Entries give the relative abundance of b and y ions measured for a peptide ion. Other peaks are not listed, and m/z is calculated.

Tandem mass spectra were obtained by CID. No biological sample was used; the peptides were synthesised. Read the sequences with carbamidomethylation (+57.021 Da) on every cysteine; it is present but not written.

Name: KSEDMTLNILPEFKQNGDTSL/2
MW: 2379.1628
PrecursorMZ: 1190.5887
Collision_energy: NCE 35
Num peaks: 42
345.18 1 b3
435.21 1 y4
460.20 4 b4
492.23 1 y5
573.30 3 b10++
591.24 5 b5
606.27 3 y6
618.30 1 y11++
686.34 3 b12++
692.29 4 b6
731.38 1 y13++
734.33 5 y7
788.40 2 y14++
805.38 10 b7
862.43 9 y8
887.96 5 b15++
895.47 1 y16++
919.42 7 b8
973.49 5 b17++
1009.49 19 y9
1018.50 4 y18++
1031.00 44 b18++
1032.50 35 b9
1081.53 5 b19++
1125.04 36 b20++
1126.54 27 y20++
1138.54 3 y10
1145.59 76 b10
1235.59 100 y11
1242.64 3 b11
1348.67 39 y12
1371.68 8 b12
1461.76 5 y13
1518.75 8 b13
1575.80 14 y14
1646.85 6 b14
1688.89 4 y15
1774.90 2 b15
1789.93 4 y16
1888.95 1 b16
1920.97 10 y17
1945.97 1 b17

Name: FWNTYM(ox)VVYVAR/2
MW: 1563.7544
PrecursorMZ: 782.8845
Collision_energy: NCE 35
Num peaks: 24
246.16 13 y2
334.15 36 b2
345.22 17 y3
427.23 5 y7++
448.20 11 b3
508.29 100 y4
549.25 18 b4
559.29 2 y9++
607.36 52 y5
616.31 13 y10++
706.42 22 y6
709.35 16 y11++
712.31 19 b5
853.46 61 y7
859.34 6 b6
958.41 10 b7
1016.52 56 y8
1057.48 33 b8
1117.57 41 y9
1220.54 11 b9
1231.61 80 y10
1319.61 20 b10
1390.65 10 b11
1417.69 2 y11

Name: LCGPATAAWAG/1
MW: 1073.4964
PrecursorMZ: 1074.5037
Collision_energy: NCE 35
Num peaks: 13
404.19 1 y4
428.20 1 b4
499.23 3 b5
576.28 2 y6
600.28 2 b6
647.31 2 y7
671.32 12 b7
742.36 20 b8
744.37 8 y8
801.39 25 y9
928.43 70 b9
961.42 3 y10
999.47 100 b10

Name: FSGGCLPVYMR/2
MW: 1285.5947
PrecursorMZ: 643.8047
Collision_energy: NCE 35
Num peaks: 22
235.11 3 b2
292.13 1 b3
306.16 5 y2
333.18 1 y5++
349.15 4 b4
469.22 16 y3
498.24 5 y8++
509.18 8 b5
526.75 7 y9++
568.29 7 y4
570.27 14 y10++
622.27 31 b6
665.34 100 y5
719.32 4 b7
778.43 34 y6
818.39 11 b8
938.46 13 y7
981.45 5 b9
995.48 8 y8
1052.50 23 y9
1112.49 4 b10
1139.53 5 y10

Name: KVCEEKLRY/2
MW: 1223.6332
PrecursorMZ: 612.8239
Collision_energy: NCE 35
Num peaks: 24
182.08 9 y1
228.17 3 b2
259.13 2 b4++
290.18 4 y4++
323.65 1 b5++
338.18 11 y2
354.71 6 y5++
388.20 3 b3
419.23 5 y6++
444.24 1 b7++
451.27 16 y3
499.24 58 y7++
517.24 13 b4
522.29 100 b8++
548.78 71 y8++
579.36 28 y4
646.29 5 b5
708.40 30 y5
774.38 6 b6
837.45 19 y6
887.47 6 b7
997.48 71 y7
1043.57 6 b8
1096.55 23 y8

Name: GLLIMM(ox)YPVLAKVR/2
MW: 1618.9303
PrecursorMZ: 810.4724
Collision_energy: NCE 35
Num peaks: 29
274.19 1 y2
284.20 4 b3
391.77 2 y7++
397.28 2 b4
402.28 2 y3
473.30 4 y8++
473.32 4 y4
528.32 5 b5
586.40 4 y5
612.34 5 y10++
668.88 9 y11++
673.88 17 b12++
675.36 100 b6
685.47 2 y6
723.42 3 b13++
725.42 17 y12++
781.96 52 y13++
782.52 71 y7
838.42 6 b7
935.47 1 b8
945.59 16 y8
1034.54 1 b9
1092.62 19 y9
1147.63 1 b10
1218.66 2 b11
1223.66 11 y10
1336.75 1 y11
1346.76 1 b12
1445.83 3 b13

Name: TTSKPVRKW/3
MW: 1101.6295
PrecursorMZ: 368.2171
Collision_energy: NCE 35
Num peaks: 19
167.10 1 y2++
203.10 11 b2
205.10 1 y1
209.62 1 b4++
290.13 1 b3
294.68 2 y4++
333.19 1 y2
343.21 5 y5++
385.73 1 b7++
407.26 4 y6++
449.78 5 b8++
450.77 100 y7++
501.30 33 y8++
515.28 1 b5
588.36 1 y4
614.35 1 b6
685.41 11 y5
770.45 1 b7
813.51 1 y6

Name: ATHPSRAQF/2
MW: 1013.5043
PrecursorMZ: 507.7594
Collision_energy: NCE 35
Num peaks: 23
166.09 1 y1
173.09 1 b2
204.11 1 b4++
247.62 1 b5++
294.14 1 y2
310.15 25 b3
325.67 1 b6++
353.19 5 y6++
361.19 1 b7++
365.18 1 y3
407.20 1 b4
421.72 86 y7++
425.22 12 b8++
472.24 3 y8++
494.24 1 b5
521.28 1 y4
608.32 4 y5
650.34 1 b6
705.37 100 y6
721.37 1 b7
842.43 3 y7
849.43 1 b8
943.47 1 y8

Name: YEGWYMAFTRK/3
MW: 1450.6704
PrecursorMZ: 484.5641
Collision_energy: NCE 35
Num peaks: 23
147.11 1 y1
276.17 1 y4++
293.11 17 b2
303.21 1 y2
311.69 1 y5++
350.13 1 b3
377.21 2 y6++
404.26 1 y3
458.74 6 y7++
536.21 1 b4
551.33 6 y4
551.78 6 y8++
580.29 100 y9++
622.37 3 y5
644.81 28 y10++
653.29 1 b10++
699.28 2 b5
753.41 1 y6
830.32 1 b6
901.35 1 b7
916.47 1 y7
1048.42 1 b8
1102.55 1 y8

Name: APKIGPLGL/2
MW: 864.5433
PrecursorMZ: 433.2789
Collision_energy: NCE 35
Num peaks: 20
132.10 3 y1
169.10 6 b2
189.12 15 y2
282.68 1 b6++
297.19 10 b3
302.21 2 y3
339.22 4 b7++
349.23 1 y7++
367.73 10 b8++
397.76 100 y8++
399.26 12 y4
410.28 20 b4
456.28 13 y5
467.30 10 b5
564.35 2 b6
569.37 16 y6
677.43 32 b7
697.46 32 y7
734.46 11 b8
794.51 5 y8

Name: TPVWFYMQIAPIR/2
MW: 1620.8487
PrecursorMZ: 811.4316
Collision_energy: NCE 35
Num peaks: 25
288.20 1 y2
298.18 10 b3
349.22 1 y6++
385.26 74 y3
456.29 76 y4
484.26 18 b4
496.27 1 y8++
569.38 24 y5
631.32 16 b5
662.85 2 y10++
697.44 31 y6
712.38 2 y11++
760.91 8 y12++
794.39 14 b6
828.48 41 y7
925.43 16 b7
991.54 75 y8
1053.49 16 b8
1138.61 100 y9
1166.57 56 b9
1237.61 75 b10
1324.69 59 y10
1334.66 1 b11
1423.76 10 y11
1447.74 6 b12